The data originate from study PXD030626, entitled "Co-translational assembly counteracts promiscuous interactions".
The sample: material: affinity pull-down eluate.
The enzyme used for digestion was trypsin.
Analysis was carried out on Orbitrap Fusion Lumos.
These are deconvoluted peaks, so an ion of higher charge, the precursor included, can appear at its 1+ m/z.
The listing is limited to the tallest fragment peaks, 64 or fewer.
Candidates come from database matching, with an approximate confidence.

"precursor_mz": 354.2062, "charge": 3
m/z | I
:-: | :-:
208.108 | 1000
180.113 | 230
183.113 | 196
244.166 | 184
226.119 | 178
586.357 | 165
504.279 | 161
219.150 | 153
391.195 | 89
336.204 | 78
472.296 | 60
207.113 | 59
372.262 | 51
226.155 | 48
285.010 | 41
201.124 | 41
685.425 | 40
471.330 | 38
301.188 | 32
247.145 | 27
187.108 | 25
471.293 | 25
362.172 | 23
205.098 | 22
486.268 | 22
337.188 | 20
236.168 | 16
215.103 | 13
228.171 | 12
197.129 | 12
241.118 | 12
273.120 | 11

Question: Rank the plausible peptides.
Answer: EVFVDVKPK, 99%

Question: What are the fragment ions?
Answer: y(2) (244.166), y(3) (372.262), y(4) (471.330), y(4)++ (236.168), y(5) (586.357), y(6) (685.425), y(2)-H2O (226.155), a(2) (201.124)

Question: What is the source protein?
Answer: DNA-directed RNA polymerase III subunit RPC8 (RPC25, P35718), residues 153 to 161.

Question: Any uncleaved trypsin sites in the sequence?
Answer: The peptide contains none.